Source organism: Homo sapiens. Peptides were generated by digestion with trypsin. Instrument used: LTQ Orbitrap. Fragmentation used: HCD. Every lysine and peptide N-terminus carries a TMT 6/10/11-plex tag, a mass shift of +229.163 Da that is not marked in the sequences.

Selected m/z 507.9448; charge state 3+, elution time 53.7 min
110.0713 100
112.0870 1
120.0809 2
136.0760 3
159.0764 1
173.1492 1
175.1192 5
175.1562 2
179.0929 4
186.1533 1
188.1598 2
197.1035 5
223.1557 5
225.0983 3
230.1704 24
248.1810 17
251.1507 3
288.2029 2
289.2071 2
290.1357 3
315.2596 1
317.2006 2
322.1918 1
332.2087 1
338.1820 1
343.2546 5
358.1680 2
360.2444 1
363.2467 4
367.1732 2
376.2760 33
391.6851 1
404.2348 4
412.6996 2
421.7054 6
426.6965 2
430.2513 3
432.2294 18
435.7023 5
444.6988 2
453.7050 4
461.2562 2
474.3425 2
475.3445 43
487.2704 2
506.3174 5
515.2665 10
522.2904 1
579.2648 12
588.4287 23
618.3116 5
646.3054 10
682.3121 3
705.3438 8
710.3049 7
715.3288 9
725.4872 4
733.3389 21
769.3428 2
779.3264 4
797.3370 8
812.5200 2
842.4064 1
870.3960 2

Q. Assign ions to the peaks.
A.
376.2760  y1+
475.3445  y2+
588.4287  y3+
725.4872  y4+
363.2467  y4++
812.5200  y5+
317.2006  b1+
432.2294  b2+
579.2648  b3+
710.3049  b4+
797.3370  b5+
515.2665  b3-CH4SO+
646.3054  b4-CH4SO+
733.3389  b5-CH4SO+
779.3264  b5-H2O+
870.3960  b6-CH4SO+
289.2071  a1+
404.2348  a2+
682.3121  a4+
769.3428  a5+
197.1035  internal-SH-CO
223.1557  internal-HL-CO
225.0983  internal-SH
251.1507  internal-HL
338.1820  internal-SHL
110.0713  H immonium
230.1704  tag ion

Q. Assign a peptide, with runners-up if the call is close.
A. SDM(ox)MSHLVK
Confidence: 0.98
Also possible: n/a

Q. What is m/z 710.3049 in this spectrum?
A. The signal at m/z 710.3049 corresponds to b4+, namely the first 4 residues (SDMM), charge 1+.

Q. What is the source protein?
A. DNA replication licensing factor MCM5 (MCM5, P33992), residues 142 to 150.